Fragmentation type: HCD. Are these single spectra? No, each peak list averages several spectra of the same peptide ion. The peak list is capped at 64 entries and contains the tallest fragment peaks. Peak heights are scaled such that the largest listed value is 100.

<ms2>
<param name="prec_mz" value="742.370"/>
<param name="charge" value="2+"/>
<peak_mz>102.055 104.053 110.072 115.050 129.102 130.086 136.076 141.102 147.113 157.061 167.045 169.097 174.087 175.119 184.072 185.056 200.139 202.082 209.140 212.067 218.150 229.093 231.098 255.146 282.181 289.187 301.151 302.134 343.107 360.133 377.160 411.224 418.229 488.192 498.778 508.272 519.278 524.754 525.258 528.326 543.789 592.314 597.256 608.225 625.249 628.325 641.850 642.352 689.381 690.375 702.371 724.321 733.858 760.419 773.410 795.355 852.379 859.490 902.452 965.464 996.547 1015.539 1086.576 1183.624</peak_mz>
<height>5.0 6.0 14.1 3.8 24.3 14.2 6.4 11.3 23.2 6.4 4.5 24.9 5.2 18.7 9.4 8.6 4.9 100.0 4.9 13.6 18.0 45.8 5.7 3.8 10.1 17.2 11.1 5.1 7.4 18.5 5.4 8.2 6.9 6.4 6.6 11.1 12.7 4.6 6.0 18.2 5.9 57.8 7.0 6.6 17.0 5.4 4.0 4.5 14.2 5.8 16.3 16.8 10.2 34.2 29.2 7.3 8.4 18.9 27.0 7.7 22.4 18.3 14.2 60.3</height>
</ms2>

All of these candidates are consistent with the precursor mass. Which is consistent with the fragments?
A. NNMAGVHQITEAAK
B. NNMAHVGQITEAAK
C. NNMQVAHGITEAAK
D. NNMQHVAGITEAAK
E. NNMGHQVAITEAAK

D. Matched b and y ions per candidate: 15 for A, 12 for B, 15 for C, 19 for D and 10 for E.

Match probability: 99%
What each peak is: 147.113 y1; 218.150 y2; 289.187 y3; 418.229 y4; 519.278 y5; 689.381 y7; 760.419 y8; 859.490 y9; 996.547 y10; 498.778 y10++; 628.325 y12++; 229.093 b2; 360.133 b3; 488.192 b4; 625.249 b5; 724.321 b6; 795.355 b7; 852.379 b8; 965.464 b9; 129.102 y1-H2O; 130.086 y1-NH3; 200.139 y2-H2O; 212.067 b2-NH3; 343.107 b3-NH3; 608.225 b5-NH3; 524.754 b10-H2O++; 597.256 a5; 733.858 parent-NH3++; 231.098 internal TE; 302.134 internal TEA; 102.055 Imm-E; 104.053 Imm-M; 110.072 Imm-H; 525.258 b10-H2O++ iso1; 690.375 y7 iso1